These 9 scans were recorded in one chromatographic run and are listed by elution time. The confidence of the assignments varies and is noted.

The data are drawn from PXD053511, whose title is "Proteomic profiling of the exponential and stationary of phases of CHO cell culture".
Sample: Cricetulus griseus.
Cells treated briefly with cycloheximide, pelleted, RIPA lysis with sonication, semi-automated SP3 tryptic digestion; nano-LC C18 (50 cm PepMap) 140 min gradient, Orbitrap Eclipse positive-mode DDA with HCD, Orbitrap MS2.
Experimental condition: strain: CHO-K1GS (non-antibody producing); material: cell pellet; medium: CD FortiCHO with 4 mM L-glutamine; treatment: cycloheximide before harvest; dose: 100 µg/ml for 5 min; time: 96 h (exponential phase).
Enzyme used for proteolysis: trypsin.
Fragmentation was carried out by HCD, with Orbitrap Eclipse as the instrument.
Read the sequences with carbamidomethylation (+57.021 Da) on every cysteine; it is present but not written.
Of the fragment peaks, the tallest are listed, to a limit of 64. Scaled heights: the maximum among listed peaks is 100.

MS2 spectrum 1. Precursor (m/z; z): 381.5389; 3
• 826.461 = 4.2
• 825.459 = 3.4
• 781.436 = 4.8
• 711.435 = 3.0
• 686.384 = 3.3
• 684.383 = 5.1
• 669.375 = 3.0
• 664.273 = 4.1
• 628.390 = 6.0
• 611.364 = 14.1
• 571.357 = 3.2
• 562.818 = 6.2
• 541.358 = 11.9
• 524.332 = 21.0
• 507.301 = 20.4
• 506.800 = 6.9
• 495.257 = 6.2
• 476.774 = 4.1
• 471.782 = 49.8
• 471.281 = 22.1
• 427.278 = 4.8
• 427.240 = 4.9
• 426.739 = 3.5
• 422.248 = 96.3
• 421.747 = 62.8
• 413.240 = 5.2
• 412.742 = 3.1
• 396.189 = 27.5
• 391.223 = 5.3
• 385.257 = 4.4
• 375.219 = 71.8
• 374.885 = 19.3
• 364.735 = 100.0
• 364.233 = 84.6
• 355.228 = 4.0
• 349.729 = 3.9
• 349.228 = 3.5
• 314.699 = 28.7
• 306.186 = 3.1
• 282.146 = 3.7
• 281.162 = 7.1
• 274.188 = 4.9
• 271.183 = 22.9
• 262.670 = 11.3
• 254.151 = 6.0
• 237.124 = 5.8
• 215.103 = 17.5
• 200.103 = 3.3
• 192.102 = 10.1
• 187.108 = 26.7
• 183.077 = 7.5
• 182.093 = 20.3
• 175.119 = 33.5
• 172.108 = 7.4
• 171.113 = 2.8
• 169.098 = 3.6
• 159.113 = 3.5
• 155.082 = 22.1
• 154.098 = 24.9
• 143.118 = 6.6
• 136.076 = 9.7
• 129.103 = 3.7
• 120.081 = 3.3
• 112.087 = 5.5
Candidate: YTPPPHFVGK 60%; else anything else 40%
Interpreted peaks: 120.081 [immonium F] | 129.103 [y1-H2O] | 136.076 [immonium Y] | 187.108 [y2-NH3] | 237.124 [a2] | 391.223 [y7 2+] | 684.383 [y6] | 781.436 [y7]

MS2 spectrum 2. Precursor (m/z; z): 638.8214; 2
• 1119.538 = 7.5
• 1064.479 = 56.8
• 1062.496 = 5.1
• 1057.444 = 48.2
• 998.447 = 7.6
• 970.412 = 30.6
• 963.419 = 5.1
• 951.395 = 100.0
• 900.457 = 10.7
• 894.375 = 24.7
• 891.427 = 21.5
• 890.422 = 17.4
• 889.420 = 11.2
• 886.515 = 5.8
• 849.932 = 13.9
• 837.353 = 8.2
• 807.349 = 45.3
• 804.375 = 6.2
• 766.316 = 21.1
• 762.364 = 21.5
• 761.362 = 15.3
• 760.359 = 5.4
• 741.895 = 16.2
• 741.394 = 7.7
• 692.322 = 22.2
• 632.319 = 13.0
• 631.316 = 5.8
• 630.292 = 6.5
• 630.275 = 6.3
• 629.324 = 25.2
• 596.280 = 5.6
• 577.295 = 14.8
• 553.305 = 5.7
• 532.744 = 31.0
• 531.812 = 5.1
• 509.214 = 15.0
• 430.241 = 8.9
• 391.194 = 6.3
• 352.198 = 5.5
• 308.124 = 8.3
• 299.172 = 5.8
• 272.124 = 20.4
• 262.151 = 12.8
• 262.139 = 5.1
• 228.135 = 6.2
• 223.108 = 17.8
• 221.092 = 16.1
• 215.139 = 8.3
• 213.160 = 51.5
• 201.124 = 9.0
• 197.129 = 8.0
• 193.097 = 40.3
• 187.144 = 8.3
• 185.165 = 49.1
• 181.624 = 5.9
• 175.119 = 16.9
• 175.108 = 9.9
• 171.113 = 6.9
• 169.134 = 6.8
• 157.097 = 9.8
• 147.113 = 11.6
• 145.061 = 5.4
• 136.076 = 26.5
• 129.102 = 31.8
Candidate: LVIGGAQESCSR 99%
Monoisotopic mass: 1275.6241 Da | Residues whose order the peaks leave open: L1-V2, Q7-E8, S9-C10
Interpreted peaks: 175.119 [y1] | 185.165 [a2] | 213.160 [b2] | 228.135 [int. IGG] | 262.151 [y2] | 299.172 [int. IGGA] | 509.214 [y4] | 532.744 [y10 2+] | 766.316 [y6] | 837.353 [y7] | 894.375 [y8] | 951.395 [y9] | 1064.479 [y10]

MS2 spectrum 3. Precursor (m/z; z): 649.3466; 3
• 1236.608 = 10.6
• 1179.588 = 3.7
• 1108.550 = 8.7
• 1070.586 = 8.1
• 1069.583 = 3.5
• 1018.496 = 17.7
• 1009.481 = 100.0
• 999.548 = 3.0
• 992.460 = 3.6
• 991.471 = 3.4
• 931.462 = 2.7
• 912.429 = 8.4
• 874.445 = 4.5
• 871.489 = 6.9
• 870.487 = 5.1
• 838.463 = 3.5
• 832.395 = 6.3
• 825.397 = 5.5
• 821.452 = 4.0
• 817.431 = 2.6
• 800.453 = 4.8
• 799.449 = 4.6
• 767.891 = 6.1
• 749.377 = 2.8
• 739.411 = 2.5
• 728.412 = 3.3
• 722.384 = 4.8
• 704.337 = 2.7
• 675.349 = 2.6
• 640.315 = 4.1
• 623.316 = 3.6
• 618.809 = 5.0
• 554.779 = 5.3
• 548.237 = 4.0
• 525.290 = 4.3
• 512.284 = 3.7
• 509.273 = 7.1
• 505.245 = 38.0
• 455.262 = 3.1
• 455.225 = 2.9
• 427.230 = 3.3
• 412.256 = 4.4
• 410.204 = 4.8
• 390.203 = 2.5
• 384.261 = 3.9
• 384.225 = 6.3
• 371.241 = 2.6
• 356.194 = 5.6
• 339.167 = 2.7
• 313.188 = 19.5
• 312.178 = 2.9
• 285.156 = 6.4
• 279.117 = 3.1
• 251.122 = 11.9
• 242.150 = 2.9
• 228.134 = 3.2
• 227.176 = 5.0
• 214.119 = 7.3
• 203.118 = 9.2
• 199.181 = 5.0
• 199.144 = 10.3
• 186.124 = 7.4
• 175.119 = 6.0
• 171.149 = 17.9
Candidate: VVNVANLGAVPSGQDNVHR 99%
Monoisotopic mass: 1945.0130 Da | Residues whose order the peaks leave open: A5-N6, G13-Q14, N16-V17
Interpreted peaks: 171.149 [a2] | 175.119 [y1] | 186.124 [int. VN-CO] | 199.144 [b2] | 214.119 [int. VN] | 228.134 [int. NL] | 242.150 [int. LGA] | 285.156 [int. NVA] | 312.178 [y2] | 313.188 [b3] | 356.194 [int. ANLG] | 384.225 [int. VNVA] | 384.261 [a4] | 412.256 [b4] | 505.245 [y9 2+] | 525.290 [y4] | 554.779 [y10 2+] | 618.809 [y12 2+] | 640.315 [y5] | 675.349 [y13 2+] | 767.891 [y15 2+] | 817.431 [y16 2+] | 821.452 [b9-NH3] | 825.397 [y7] | 874.445 [y17 2+] | 912.429 [y8] | 991.471 [y9-H2O] | 992.460 [y9-NH3] | 1009.481 [y9] | 1108.550 [y10] | 1179.588 [y11] | 1236.608 [y12]

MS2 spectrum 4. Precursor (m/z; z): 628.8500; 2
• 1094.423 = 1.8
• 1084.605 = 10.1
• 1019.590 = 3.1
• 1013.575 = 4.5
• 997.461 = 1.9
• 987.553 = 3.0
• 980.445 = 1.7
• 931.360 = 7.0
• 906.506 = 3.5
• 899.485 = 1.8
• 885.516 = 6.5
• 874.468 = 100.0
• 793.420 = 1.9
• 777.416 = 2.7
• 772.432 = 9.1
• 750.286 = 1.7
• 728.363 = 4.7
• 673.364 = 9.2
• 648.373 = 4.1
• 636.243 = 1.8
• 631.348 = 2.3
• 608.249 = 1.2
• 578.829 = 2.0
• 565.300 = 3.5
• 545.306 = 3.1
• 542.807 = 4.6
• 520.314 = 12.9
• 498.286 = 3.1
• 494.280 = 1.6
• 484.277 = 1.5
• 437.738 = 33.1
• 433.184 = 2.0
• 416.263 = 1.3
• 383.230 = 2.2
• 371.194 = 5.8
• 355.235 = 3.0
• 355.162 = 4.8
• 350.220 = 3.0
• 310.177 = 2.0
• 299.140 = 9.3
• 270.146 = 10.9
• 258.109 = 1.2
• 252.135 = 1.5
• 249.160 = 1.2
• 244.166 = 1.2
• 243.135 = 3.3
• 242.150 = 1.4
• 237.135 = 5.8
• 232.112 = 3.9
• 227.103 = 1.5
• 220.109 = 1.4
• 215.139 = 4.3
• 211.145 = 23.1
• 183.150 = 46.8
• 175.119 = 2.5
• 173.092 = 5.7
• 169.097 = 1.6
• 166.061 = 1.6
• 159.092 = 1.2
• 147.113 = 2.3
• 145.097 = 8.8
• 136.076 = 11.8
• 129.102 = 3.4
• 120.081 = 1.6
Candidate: TAPIPEQPLYK 99%
Monoisotopic mass: 1255.6812 Da | Residues whose order the peaks leave open: T1-A2, P8-L9
Interpreted peaks: 129.102 [y1-H2O] | 136.076 [immonium Y] | 145.097 [a2] | 147.113 [y1] | 169.097 [int. AP] | 173.092 [b2] | 183.150 [int. PI-CO] | 211.145 [int. PI] | 227.103 [int. PE] | 242.150 [a3] | 252.135 [b3-H2O] | 258.109 [int. EQ] | 270.146 [b3] | 310.177 [y2] | 355.162 [int. PEQ] | 355.235 [a4] | 383.230 [b4] | 437.738 [y7 2+] | 494.280 [y8 2+] | 520.314 [y4] | 542.807 [y9 2+] | 565.300 [int. PIPEQ] | 631.348 [y5-NH3] | 648.373 [y5] | 728.363 [int. PEQPLY] | 777.416 [y6] | 874.468 [y7] | 987.553 [y8] | 1084.605 [y9]

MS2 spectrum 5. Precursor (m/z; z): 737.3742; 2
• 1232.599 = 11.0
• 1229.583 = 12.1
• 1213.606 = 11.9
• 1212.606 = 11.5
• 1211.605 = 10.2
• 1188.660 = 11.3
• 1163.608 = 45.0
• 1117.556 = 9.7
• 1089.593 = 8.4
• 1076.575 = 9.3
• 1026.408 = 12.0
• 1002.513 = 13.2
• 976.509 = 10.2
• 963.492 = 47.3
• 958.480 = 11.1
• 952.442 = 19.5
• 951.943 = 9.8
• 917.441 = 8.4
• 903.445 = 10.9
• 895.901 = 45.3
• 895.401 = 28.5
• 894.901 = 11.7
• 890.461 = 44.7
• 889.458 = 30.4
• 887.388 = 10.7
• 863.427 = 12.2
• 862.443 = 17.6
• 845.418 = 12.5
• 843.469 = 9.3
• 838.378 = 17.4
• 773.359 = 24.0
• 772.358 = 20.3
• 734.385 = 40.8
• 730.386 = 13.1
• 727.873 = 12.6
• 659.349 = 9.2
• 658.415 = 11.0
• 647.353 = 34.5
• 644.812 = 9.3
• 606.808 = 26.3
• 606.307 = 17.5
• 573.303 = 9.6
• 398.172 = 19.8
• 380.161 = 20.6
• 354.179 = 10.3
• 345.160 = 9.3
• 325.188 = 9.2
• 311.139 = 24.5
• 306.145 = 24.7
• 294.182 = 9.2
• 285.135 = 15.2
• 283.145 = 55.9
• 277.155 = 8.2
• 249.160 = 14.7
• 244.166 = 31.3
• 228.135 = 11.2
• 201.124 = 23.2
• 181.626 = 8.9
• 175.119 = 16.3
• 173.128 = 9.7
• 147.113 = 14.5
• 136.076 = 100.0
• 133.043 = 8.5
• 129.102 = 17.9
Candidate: FYSLTQSPQQFK 99%
Monoisotopic mass: 1472.7300 Da | Residues whose order the peaks leave open: F1-Y2, P8-Q10
Interpreted peaks: 129.102 [y1-H2O] | 136.076 [immonium Y] | 147.113 [y1] | 277.155 [y2-NH3] | 283.145 [a2] | 294.182 [y2] | 311.139 [b2] | 354.179 [int. PQQ] | 380.161 [b3-H2O] | 398.172 [b3] | 573.303 [y10-H2O 2+] | 647.353 [y5] | 734.385 [y6] | 845.418 [y7-NH3] | 862.443 [y7] | 963.492 [y8] | 1076.575 [y9] | 1163.608 [y10]

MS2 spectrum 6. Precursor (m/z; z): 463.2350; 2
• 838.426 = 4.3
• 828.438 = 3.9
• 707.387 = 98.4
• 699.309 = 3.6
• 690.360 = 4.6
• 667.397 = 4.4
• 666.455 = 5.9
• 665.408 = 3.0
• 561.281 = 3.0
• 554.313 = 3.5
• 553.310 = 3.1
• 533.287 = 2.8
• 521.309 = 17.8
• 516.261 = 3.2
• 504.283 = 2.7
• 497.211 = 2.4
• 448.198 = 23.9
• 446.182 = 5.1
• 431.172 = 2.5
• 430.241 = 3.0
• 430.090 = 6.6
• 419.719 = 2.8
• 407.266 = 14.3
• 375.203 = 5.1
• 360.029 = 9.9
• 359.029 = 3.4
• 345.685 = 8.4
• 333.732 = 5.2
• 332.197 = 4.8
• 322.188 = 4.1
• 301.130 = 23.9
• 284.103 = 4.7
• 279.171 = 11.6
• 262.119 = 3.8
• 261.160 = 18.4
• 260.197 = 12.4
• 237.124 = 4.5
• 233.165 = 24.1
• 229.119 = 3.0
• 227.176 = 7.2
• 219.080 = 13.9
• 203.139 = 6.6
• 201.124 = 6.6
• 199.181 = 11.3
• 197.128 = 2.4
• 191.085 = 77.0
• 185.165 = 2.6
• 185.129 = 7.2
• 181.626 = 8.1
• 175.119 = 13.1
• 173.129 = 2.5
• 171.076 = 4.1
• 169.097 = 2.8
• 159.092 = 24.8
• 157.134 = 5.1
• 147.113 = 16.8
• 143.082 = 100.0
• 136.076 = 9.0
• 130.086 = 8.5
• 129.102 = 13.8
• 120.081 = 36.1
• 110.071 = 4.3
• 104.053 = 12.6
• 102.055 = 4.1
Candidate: SMWNFLK 99%
Monoisotopic mass: 924.4528 Da | Residues whose order the peaks leave open: none
Interpreted peaks: 104.053 [immonium M] | 120.081 [immonium F] | 129.102 [y1-H2O] | 130.086 [y1-NH3] | 147.113 [y1] | 159.092 [immonium W] | 191.085 [a2] | 219.080 [b2] | 260.197 [y2] | 261.160 [y4 2+] | 262.119 [int. NF] | 301.130 [int. WN] | 345.685 [y5-NH3 2+] | 375.203 [int. NFL] | 407.266 [y3] | 419.719 [y6 2+] | 448.198 [int. WNF] | 504.283 [y4-NH3] | 521.309 [y4] | 561.281 [int. WNFL] | 690.360 [y5-NH3] | 707.387 [y5] | 838.426 [y6]

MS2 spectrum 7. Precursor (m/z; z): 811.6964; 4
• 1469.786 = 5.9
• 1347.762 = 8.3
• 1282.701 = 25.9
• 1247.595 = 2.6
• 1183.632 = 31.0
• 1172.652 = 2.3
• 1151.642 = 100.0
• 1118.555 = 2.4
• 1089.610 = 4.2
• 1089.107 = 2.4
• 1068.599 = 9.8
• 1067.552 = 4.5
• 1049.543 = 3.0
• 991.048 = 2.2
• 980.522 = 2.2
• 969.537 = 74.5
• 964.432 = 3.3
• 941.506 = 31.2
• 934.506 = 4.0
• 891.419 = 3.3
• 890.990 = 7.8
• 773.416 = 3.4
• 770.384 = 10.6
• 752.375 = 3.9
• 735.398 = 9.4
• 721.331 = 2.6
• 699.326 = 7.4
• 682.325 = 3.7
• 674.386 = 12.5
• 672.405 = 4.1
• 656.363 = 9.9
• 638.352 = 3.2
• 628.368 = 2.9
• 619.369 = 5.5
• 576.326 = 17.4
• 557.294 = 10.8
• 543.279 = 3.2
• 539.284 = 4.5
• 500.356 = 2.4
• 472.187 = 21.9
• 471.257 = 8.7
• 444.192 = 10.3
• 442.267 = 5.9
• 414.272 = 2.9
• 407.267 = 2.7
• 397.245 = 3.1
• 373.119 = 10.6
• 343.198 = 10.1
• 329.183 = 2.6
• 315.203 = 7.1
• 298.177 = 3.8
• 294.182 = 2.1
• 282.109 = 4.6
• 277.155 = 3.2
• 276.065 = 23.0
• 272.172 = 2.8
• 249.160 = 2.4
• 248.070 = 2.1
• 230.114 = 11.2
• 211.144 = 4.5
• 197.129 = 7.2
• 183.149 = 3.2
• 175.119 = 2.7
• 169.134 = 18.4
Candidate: HAPSYTIPLSPVLSPTLPAEGPATQVPHLPR 90%
Monoisotopic mass: 3242.7452 Da | Residues whose order the peaks leave open: H1-I7, P8-L9, P11-V12, P15-L17, P18-E20, G21-V26, P27-L29
Interpreted peaks: 175.119 [y1] | 272.172 [y2] | 619.369 [y5] | 735.398 [y14 2+] | 752.375 [b7-H2O] | 770.384 [b7] | 890.990 [y17 2+] | 934.506 [y18 2+] | 980.522 [b9] | 991.048 [y19 2+] | 1049.543 [b10-H2O] | 1067.552 [b10] | 1089.107 [y21 2+] | 1089.610 [y21 2+ 13C] | 1172.652 [y11] | 1469.786 [y14]
Likely also present: DCPVPLPGDGDLLVR (2+), giving 276.065 [b2] | 373.119 [b3] | 472.187 [b4] | 500.356 [y4] | 672.405 [y6] | 682.325 [b6] | 941.506 [y9] | 1151.642 [y11] | 1347.762 [y13]

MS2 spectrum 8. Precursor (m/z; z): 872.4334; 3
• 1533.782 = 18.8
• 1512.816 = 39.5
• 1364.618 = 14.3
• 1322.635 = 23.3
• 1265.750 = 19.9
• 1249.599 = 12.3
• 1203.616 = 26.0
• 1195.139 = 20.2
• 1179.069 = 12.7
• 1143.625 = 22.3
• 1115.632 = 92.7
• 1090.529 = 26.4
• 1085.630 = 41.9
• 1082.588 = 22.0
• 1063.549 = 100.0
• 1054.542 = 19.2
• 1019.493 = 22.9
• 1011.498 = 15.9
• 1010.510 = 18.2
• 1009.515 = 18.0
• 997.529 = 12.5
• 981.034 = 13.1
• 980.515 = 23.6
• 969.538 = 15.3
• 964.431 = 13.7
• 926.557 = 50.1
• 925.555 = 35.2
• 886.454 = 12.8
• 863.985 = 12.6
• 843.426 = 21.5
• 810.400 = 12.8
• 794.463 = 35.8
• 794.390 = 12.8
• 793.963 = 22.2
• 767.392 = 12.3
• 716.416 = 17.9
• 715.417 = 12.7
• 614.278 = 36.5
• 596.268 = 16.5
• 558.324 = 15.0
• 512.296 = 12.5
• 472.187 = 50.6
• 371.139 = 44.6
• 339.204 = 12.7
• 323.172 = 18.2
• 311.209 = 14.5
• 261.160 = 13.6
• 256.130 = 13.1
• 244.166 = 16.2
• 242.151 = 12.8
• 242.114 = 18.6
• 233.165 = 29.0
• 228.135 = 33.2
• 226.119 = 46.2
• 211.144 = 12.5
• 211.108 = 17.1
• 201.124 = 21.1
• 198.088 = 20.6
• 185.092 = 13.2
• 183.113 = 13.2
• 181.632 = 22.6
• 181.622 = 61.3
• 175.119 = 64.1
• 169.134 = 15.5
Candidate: [+42.0106]-MNTTPGTVGSDPVILATAGYDHTVR 90%
Monoisotopic mass: 2614.2697 Da | Residues whose order the peaks leave open: M1-T4, P5-V8, G9-D11, P12-I14, T17-D21, H22-V24
Interpreted peaks: 175.119 [y1] | 256.130 [int. TPG] | 371.139 [b3-H2O] | 472.187 [b4-H2O] | 512.296 [y4] | 886.454 [y17 2+] | 1019.493 [y9] | 1054.542 [y21-H2O 2+] | 1063.549 [y21 2+] | 1090.529 [y10] | 1203.616 [y11] | 1512.816 [y14]

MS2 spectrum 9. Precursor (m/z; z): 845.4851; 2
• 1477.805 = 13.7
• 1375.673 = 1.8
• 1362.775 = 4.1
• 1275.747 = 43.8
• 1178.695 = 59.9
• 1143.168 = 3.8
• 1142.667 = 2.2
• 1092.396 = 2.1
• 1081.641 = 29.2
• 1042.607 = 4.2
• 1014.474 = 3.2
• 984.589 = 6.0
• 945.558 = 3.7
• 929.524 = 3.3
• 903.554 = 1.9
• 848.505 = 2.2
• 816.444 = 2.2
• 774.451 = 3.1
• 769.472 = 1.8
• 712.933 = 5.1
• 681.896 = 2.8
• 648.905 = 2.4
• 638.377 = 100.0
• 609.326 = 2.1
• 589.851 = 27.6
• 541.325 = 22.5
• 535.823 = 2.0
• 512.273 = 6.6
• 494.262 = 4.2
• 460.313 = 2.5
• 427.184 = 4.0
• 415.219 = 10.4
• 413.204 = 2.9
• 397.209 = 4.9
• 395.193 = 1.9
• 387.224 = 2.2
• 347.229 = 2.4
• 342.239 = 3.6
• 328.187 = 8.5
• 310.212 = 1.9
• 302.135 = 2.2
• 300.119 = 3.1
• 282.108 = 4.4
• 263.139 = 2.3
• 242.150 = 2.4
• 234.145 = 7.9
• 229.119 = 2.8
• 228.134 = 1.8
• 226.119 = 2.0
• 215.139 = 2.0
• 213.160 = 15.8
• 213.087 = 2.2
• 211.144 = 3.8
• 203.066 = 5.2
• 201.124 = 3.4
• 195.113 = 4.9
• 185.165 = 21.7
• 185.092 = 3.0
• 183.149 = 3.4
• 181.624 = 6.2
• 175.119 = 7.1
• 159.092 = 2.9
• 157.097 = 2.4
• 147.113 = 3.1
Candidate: LVDSPPPPLWQLISK 99%
Monoisotopic mass: 1688.9501 Da | Residues whose order the peaks leave open: L1-V2, P8-L9, W10-Q11
Interpreted peaks: 147.113 [y1] | 157.097 [int. SP-CO] | 159.092 [immonium W] | 183.149 [int. PL-CO] | 185.092 [int. SP] | 185.165 [a2] | 195.113 [int. PP] | 201.124 [int. IS] | 203.066 [int. DS] | 211.144 [int. PL] | 213.160 [b2] | 234.145 [y2] | 242.150 [int. QL] | 282.108 [int. DSP-H2O] | 300.119 [int. DSP] | 302.135 [int. VDS] | 328.187 [b3] | 347.229 [y3] | 387.224 [a4] | 397.209 [b4-H2O] | 415.219 [b4] | 460.313 [y4] | 494.262 [b5-H2O] | 512.273 [b5] | 541.325 [y9 2+] | 589.851 [y10 2+] | 609.326 [b6] | 638.377 [y11 2+] | 681.896 [y12 2+] | 774.451 [y6] | 984.589 [y8] | 1081.641 [y9] | 1178.695 [y10] | 1275.747 [y11] | 1362.775 [y12] | 1477.805 [y13]